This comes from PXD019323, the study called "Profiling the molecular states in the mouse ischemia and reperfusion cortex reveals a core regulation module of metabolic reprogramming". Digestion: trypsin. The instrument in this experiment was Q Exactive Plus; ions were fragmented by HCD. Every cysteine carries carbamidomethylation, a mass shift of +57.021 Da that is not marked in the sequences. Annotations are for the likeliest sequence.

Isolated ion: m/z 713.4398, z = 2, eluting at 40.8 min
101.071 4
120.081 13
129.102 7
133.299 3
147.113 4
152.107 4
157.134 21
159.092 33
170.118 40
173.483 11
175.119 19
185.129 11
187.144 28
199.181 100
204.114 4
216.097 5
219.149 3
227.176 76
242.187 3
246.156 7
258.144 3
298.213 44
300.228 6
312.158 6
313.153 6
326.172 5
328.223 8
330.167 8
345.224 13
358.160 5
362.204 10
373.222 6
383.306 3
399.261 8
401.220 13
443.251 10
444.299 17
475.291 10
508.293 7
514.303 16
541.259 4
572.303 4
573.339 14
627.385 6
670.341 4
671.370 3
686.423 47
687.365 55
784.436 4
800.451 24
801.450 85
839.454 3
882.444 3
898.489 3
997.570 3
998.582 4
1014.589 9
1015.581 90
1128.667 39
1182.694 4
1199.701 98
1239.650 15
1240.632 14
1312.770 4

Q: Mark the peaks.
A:
m/z 175.119: y1 +R
m/z 246.156: y2 +A
m/z 345.224: y3 +V
m/z 444.299: y4 +V
m/z 573.339: y5 +E
m/z 686.423: y6 +L
m/z 801.450: y7 +D
m/z 1015.581: y8 +K[hydroxyisobutyryl]
m/z 508.293: y8 2+
m/z 1128.667: y9 +I
m/z 1199.701: y10 +A
m/z 227.176: b2 +II
m/z 298.213: b3 +A
m/z 997.570: y8-H2O
m/z 199.181: a2
m/z 157.134: internal-IA-CO
m/z 185.129: internal-IA
m/z 300.228: internal-IK[hydroxyisobutyryl]-CO
m/z 328.223: internal-IK[hydroxyisobutyryl]
m/z 330.167: internal-K[hydroxyisobutyryl]D
m/z 358.160: internal-DLE
m/z 399.261: internal-AIK[hydroxyisobutyryl]
m/z 443.251: internal-IK[hydroxyisobutyryl]D
m/z 998.582: y8-H2O 13C

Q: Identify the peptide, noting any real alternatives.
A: IIAIK[hydroxyisobutyryl]DLEVVAR (fairly confident)

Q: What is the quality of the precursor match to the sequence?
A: The calculated value is m/z 713.4374, and the resulting error is +3.4 ppm.

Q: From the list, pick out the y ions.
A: y1, y2, y3, y4, y5, y6, y7, y8, y9 and y10.